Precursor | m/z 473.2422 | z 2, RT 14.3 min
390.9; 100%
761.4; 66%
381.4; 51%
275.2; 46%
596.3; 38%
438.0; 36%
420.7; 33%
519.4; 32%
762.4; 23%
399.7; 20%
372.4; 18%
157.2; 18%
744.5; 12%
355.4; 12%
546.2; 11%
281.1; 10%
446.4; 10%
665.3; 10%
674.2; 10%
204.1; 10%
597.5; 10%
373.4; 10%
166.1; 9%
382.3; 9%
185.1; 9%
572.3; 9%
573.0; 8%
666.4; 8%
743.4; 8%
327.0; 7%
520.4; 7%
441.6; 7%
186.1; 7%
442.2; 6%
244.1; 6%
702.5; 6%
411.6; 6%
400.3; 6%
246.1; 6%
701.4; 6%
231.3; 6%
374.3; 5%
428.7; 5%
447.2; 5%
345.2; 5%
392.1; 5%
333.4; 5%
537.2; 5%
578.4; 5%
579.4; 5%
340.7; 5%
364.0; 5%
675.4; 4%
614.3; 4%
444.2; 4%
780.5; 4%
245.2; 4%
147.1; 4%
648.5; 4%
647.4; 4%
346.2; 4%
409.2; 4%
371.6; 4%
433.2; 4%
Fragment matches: {"y1 +F": 166.1, "y2 +D": 281.1, "y3 +Q": 409.2, "y4 +H": 546.2, "y5 +K": 674.2, "y6 +S": 761.4, "y6 2+": 381.4, "y7 2+ +L": 438.0, "b2 +AL": 185.1, "b4 +SK": 400.3, "b5 +H": 537.2, "b6 +Q": 665.3, "b7 +D": 780.5, "b7 2+": 390.9, "y6-H2O": 743.4, "b5-H2O": 519.4, "b6-H2O": 647.4, "a2": 157.2, "a3": 244.1, "b5-H2O isotope": 520.4, "y6 isotope": 762.4}
Putative peptide: ALSKHQDF (prob. 0.99)
Molecular formula: C42H64N12O13 | Calculated mass: 944.4716 Da | Share of listed intensity explained: 52% | Bond coverage: 7 of 7 | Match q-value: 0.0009 | Source protein: Prothrombin (F2, P00734) | Residues: 244-251 | Protein's organism: Homo sapiens | Observed mass: 944.470 Da | Cleavage: one end was not made by the enzyme | Order not fixed by the main ion series: none

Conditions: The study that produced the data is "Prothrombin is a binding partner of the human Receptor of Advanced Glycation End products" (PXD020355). Sample from Homo sapiens. The study searched for new binding partners of the receptor for advanced glycation end products (RAGE) in human plasma. It used pull-down assays with the RAGE ectodomain, separated the bound proteins by SDS-PAGE, and identified excised gel bands by LC-MS/MS. Each run is one gel spot or band from a pull-down experiment. Cleaved with trypsin. Instrument used: LTQ Orbitrap. Fragmentation used: CID. The fragment scans are low resolution (about ±0.5 m/z).